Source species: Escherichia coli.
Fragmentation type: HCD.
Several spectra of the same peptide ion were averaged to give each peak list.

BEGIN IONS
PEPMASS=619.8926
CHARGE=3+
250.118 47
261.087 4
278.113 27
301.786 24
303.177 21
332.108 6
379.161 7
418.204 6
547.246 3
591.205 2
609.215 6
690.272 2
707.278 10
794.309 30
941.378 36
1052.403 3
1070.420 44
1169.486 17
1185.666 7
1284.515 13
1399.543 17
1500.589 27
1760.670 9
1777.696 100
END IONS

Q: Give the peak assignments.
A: 250.118 = a2; 261.087 = b2-NH3; 278.113 = b2; 303.177 = y3; 418.204 = y4; 547.246 = y5; 591.205 = b5-H3PO4; 690.272 = b6-H3PO4; 707.278 = y6; 794.309 = y7; 941.378 = y8; 1052.403 = y9-H2O; 1070.420 = y9; 1169.486 = y10; 1284.515 = y11; 1399.543 = y12

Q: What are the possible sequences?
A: NYT[+79.9663]DDVEFSC[+57.0215]EDAGR, 98%